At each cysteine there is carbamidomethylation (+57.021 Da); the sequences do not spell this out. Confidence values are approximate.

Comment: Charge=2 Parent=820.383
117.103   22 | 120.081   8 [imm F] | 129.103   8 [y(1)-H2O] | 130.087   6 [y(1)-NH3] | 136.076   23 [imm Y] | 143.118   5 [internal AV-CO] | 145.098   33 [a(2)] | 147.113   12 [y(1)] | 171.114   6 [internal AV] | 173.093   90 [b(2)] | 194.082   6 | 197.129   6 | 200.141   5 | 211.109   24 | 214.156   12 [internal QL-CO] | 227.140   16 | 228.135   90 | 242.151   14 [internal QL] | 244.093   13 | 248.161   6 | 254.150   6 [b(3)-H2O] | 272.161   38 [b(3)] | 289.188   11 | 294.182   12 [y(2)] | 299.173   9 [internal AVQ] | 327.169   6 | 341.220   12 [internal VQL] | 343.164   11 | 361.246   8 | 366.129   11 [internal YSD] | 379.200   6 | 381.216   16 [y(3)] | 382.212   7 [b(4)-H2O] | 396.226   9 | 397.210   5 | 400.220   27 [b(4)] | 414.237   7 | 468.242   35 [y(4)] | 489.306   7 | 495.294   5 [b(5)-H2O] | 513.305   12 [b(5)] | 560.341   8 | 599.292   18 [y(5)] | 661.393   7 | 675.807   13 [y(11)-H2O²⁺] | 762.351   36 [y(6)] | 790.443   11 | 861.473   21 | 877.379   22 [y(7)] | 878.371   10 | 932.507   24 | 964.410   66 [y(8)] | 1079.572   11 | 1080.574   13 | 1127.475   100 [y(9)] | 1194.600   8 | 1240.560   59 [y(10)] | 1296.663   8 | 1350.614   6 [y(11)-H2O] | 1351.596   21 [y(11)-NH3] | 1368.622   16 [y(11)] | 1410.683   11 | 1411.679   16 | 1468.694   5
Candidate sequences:
1) TAVQLYSDYMSSFK: 90%
Modifications: none; Molecular formula: C74H110N16O24S; Calculated monoisotopic mass: 1638.7600 Da; Bond coverage: 12 of 13; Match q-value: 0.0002; Residues whose order the peaks leave open: T1-A2
Likely co-fragmented peptide: VQDTDFAAETAQLTK (2+, m/z 819.40): b(2) 228.135, y(2) 248.161, b(3) 343.164, y(3) 361.246, y(4) 489.306, y(5) 560.341, y(6) 661.393, y(8) 861.473, y(9) 932.507, y(10) 1079.572, y(11) 1194.600, y(13) 1410.683

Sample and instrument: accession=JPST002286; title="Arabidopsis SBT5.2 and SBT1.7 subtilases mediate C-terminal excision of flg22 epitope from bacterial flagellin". Sample conditions: organism: Arabidopsis thaliana; strain: Columbia; material: submerged culture medium; genotype: wild type; medium: B5 liquid medium with 1% sucrose; extract: Lys-C/trypsin digest. Protease for the digest: trypsin. The peptide ions were fragmented by HCD; the mass spectrometer was Q Exactive.